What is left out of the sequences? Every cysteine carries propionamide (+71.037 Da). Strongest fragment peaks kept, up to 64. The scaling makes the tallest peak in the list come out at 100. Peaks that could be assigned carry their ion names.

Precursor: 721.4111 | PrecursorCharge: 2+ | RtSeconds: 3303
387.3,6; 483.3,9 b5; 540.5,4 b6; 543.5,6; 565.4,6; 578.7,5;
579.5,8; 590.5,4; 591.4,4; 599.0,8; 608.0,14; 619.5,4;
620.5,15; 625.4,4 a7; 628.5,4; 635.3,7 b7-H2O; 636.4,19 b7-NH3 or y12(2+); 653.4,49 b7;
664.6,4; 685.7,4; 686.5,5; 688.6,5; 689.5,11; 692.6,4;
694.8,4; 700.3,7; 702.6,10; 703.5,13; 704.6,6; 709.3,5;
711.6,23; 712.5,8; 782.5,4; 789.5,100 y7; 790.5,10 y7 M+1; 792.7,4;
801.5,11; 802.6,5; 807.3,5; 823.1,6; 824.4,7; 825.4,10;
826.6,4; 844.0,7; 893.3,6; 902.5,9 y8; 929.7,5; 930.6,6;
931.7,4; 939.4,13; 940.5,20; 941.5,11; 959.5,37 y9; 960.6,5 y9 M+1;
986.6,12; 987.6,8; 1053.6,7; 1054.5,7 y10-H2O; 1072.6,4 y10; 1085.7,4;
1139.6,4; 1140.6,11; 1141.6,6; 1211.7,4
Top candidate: VAQALGLPPSVFSR
Reliability: 90%
Modifications: none
Elemental formula: C66H108N18O18
Backbone bonds with an ion: 4 of 13
Observed mass: 1440.808 Da

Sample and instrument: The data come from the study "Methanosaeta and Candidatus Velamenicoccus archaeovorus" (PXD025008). The sample: run type: fraction series; organism: Methanosaeta and Candidatus Velamenicoccus archaeovorus (enrichment culture); material: cells; medium: methanogenic medium with limonene as carbon source; extract: 10 000 S pellet (10kS cells); fraction: gel slice 02. Proteins were cut into peptides with trypsin. Measured on LTQ Orbitrap Velos (CID). Fragment masses are of low resolution, good to about 0.5 m/z.